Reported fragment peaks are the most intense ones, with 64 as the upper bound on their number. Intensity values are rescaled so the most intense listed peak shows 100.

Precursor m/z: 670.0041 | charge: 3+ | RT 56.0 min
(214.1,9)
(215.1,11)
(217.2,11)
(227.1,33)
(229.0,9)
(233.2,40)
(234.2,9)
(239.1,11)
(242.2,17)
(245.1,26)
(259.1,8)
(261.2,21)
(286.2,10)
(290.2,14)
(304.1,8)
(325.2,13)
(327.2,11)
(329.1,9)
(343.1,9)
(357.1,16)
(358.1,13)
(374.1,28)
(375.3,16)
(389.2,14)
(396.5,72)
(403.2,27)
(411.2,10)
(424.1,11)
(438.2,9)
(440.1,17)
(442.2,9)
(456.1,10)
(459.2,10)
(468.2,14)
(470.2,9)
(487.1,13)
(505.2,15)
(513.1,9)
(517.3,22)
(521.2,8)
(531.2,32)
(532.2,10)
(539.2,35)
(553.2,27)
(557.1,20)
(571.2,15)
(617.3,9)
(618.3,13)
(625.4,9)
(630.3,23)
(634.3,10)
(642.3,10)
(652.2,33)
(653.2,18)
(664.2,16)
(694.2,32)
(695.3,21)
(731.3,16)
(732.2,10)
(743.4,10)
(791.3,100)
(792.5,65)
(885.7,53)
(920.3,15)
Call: LLFIEDIDEEPYQIDR (99%)
Theoretical neutral mass: 2006.9837 Da | Error: +3.4 ppm | Intensity explained: 25% | Bonds covered: 8 of 15 | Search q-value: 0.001 | Source protein: Probable murein peptide carboxypeptidase (ykfA, O34851) | Protein's organism: Bacillus subtilis | Measured neutral mass: 2006.990 Da
Annotation: {"y3": 403.2, "y4": 531.2, "y5": 694.2, "y6": 791.3, "y7": 920.3, "b2": 227.1, "b3": 374.1, "b6": 731.3, "precursor-18^3": 664.2, "y4 13C": 532.2}

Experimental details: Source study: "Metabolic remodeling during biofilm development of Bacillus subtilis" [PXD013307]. The sample originates from Bacillus subtilis subsp. subtilis NCIB 3610 = ATCC 6051 = DSM 10. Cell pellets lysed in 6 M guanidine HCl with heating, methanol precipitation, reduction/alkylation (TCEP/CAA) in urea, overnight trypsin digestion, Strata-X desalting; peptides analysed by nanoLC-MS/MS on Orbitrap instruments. Recorded for this sample: strain: NCIB 3610; material: pellicle biofilm cells; time: 28 h. The proteins had been digested by trypsin. The data were collected using HCD fragmentation. Low-resolution MS/MS; allow 0.5 m/z on fragment masses.